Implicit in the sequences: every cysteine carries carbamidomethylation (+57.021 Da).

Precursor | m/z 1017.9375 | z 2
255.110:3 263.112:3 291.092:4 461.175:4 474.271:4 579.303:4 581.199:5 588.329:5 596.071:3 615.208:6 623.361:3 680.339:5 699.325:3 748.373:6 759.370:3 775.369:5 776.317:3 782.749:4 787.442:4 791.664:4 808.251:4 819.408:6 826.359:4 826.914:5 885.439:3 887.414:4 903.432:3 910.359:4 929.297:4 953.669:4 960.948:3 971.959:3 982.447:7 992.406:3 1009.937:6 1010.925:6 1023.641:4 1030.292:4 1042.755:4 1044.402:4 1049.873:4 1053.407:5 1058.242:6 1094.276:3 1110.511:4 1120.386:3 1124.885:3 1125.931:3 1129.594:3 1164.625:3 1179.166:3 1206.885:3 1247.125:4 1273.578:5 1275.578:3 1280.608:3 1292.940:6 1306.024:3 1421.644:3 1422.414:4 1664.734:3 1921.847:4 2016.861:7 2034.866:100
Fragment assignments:
mz,ion
588.329,y5
819.408,y7 +AC
982.447,y8 +Y
1110.511,y9 +Q
1273.578,y10 +Y
615.208,b5
1053.407,b8 +FYQ
2034.866,prec
Potential peptides:
1) NPCENFYQYACGGWLR (90%)
Elemental formula: C90H123N25O26S2
Theoretical neutral mass: 2033.8513 Da
Precursor error: +4.5 ppm
Explained intensity: 39%
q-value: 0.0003
Source protein: Membrane metallo-endopeptidase-like 1 (Mmel1, Q9JLI3)
Residues: 96-111
Observed mass: 2033.860 Da
Order taken from the database: N1-N5, A10-C11, G12-R16

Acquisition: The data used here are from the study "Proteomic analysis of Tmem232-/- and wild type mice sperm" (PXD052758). Sample: Mus musculus. Recorded for this sample: material: sperm from caudal epididymis; time: 8 weeks old; multiplexed genotypes: Tmem232 knockout and wild type. For digestion, trypsin was used. Spectrometer: timsTOF Pro. Peaks come from MaxQuant's processed lists, in which most multiply charged fragments are given as 1+.